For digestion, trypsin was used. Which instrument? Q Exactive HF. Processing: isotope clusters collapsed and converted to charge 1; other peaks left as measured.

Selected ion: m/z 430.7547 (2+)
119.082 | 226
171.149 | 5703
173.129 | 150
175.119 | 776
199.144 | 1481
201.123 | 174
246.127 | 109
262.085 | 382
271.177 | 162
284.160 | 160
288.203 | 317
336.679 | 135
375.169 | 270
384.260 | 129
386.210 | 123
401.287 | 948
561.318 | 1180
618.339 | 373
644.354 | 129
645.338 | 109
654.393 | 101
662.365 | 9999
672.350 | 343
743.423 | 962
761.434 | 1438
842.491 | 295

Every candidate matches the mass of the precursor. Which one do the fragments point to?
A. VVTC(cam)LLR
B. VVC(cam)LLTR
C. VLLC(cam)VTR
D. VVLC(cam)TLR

Best fit: A
Matched fragment ions of the b and y series: 7 for A, 4 for B, 2 for C and 5 for D.

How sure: near certain
Ion assignments:
  171.15 a2
  173.13 int VT-CO
  175.12 y1
  199.14 b2
  201.12 int VT
  262.09 int TC(cam)
  271.18 y2-NH3
  288.20 y2
  375.17 int TC(cam)L
  384.26 y3-NH3
  401.29 y3
  561.32 y4
  644.35 y5-H2O
  645.34 y5-NH3
  662.37 y5
  743.42 y6-H2O
  761.43 y6